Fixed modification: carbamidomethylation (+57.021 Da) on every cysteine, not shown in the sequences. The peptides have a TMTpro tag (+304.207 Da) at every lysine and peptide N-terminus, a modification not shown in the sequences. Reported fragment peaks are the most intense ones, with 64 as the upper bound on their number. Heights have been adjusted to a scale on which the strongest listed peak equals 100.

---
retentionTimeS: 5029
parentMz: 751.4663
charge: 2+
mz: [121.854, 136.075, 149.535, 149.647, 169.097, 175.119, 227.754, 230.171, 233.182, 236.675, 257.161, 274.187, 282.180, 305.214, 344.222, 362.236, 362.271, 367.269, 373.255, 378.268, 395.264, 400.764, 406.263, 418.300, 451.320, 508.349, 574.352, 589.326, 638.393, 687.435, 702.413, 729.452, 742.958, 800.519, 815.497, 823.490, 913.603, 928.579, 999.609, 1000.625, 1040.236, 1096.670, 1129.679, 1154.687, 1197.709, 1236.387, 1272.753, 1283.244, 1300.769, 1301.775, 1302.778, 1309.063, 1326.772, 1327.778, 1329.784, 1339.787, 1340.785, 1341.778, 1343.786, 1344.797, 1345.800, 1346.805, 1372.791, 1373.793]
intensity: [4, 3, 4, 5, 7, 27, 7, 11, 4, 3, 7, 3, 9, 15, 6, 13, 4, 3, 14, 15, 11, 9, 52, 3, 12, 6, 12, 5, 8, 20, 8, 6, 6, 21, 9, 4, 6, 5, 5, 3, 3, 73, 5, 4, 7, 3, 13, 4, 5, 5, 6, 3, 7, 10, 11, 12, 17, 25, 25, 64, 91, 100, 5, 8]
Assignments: 175.12 y1 +R, 274.19 y2 +V, 373.26 y3 +V, 589.33 y5 +SE, 702.41 y6 +I, 815.50 y7 +L, 928.58 y8 +I, 999.61 y9 +A, 1096.67 y10 +P, 406.26 b1 +T, 574.35 b3 +PA, 687.44 b4 +I, 800.52 b5 +L, 913.60 b6 +I, 1129.68 b8 +SE, 257.16 y2-NH3, 378.27 a1, 742.96 precursor-NH3^2, 282.18 int(PAI), 395.26 int(PAIL), 508.35 int(PAILI), 305.21 intact tag
Match: TPAILISEVVR 0.99
Modifications: only the fixed ones | Molecular formula: C62[13C]7H121N15[15N]2O19 | Theoretical neutral mass: 1500.9200 Da | Precursor error: -1.3 ppm | Explained intensity: 38% | Backbone bonds with an ion: 9 of 10 | Species: Homo sapiens | Observed mass: 1500.918 Da | Order taken from the database: S7-E8

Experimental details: Taxon: Homo sapiens. Proteins were cut into peptides with trypsin. Peptide fragmentation: HCD.